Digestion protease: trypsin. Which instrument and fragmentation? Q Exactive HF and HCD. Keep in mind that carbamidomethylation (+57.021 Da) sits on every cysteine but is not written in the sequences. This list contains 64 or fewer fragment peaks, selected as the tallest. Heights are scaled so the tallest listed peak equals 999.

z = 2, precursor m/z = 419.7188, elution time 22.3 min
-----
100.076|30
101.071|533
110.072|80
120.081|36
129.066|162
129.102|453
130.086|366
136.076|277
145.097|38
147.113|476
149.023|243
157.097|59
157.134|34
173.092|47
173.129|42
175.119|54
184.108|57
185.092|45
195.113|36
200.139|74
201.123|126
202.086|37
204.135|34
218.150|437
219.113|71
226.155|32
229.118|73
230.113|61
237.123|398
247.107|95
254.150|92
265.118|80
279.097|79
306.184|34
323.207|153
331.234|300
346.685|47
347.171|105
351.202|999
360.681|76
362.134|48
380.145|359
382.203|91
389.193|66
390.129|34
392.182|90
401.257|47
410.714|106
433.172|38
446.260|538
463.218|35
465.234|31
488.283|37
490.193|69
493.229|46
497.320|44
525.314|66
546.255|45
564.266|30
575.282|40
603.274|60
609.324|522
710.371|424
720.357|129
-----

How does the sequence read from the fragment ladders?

Taking the precursor at m/z 419.7188 with its charge of 2+, we get a neutral mass of 837.423 Da.

Starting from water plus a proton (19.018), the y series reads from the C-terminus:
y1 147.113: +128.095 = K
y2 218.150: +71.037 = A
y3 331.234: +113.084 = L/I
y4 446.260: +115.026 = D
y5 609.324: +163.064 = Y
y6 710.371: +101.047 = T
The last y ion falls 128.06 short of MH+, which corresponds to possibly Q, or A + G

b ions read from the N-terminal end; the starting point is a proton (1.007):
b? 129.066: +128.059 = possibly Q, or A + G
b? 230.113: +101.047 = T

Putting the steps together: <128.059>TYDLAK. This is not a full sequence. L = Leu or Ile.

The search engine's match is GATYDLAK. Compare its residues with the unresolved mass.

GA accounts for the 128.059 gap (calc. 128.059).
Peptide mass: 837.423 Da (calculated).

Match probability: 0.99
Matched peaks: 101.071 -> a(2), 129.066 -> b(2), 129.102 -> y(1)-18, 130.086 -> y(1)-17, 136.076 -> imm Y, 145.097 -> int AT-28, 147.113 -> y(1), 173.092 -> int AT, 200.139 -> y(2)-18, 201.123 -> y(2)-17, 218.150 -> y(2), 229.118 -> int DL, 230.113 -> b(3), 237.123 -> int TY-28, 247.107 -> int TY-18, 265.118 -> int TY, 279.097 -> int YD, 331.234 -> y(3), 346.685 -> y(6)-18^2+, 362.134 -> int TYD-18, 380.145 -> int TYD, 382.203 -> y(7)-18^2+, 392.182 -> int YDL, 410.714 -> p-18^2+, 446.260 -> y(4), 463.218 -> int YDLA, 490.193 -> b(5)-18, 493.229 -> int TYDL, 603.274 -> b(6)-18, 609.324 -> y(5), 710.371 -> y(6)